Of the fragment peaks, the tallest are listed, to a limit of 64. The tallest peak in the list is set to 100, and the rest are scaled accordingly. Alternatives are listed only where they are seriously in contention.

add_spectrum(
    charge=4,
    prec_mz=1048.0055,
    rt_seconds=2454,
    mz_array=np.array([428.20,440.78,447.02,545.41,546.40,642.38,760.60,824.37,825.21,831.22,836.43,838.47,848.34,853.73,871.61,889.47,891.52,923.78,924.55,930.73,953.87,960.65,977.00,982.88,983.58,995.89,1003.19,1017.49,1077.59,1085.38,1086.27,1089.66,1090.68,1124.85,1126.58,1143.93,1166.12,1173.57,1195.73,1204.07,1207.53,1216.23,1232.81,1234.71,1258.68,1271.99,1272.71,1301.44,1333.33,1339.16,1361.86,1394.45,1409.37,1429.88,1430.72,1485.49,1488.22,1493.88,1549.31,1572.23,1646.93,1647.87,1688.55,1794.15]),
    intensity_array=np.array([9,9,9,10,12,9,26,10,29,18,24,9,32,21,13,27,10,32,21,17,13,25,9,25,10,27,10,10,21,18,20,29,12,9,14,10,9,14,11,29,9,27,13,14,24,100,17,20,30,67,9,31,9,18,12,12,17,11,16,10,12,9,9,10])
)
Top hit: LQQGHN[Deamidated]TQQEPTAQQRPLTQQEPFAQNEAESQQELR
Conf.: 20%
Next best: LQ[Deamidated]QGHNTQQEPTAQQRPLTQQEPFAQNEAESQQELR 10%; LQQGHNTQQEPTAQQ[Deamidated]RPLTQQEPFAQNEAESQQELR 10%; LQQGHNTQQEPTAQ[Deamidated]QRPLTQQEPFAQNEAESQQELR 10%; another sequence or form 50%
Labelled peaks (best match): 545.41 -> y4+ | 760.60 -> y6+ | 889.47 -> y7+ | 960.65 -> y8+ | 1089.66 -> y9+ | 1646.93 -> y14+ | 1143.93 -> b20++ | 1271.99 -> b22++ | 1394.45 -> b24++ | 1429.88 -> b25++ | 953.87 -> b25+++ | 1493.88 -> b26++ | 1077.59 -> b28+++ | 1258.68 -> b33+++ | 1339.16 -> b35+++ | 871.61 -> y7-H2O+ | 546.40 -> b5-H2O+ | 891.52 -> b8-NH3+ | 1333.33 -> b35-H2O+++ | 1234.71 -> a11+ | 1090.68 -> y9+ M+1 | 1647.87 -> y14+ M+1

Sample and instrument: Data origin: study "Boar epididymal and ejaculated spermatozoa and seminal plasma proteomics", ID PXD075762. Biological source: Sus scrofa domesticus. Digestion of the proteins employed trypsin. The instrument was LTQ Orbitrap Velos, and the fragmentation method was CID. MS2 resolution: low (0.5 m/z tolerance).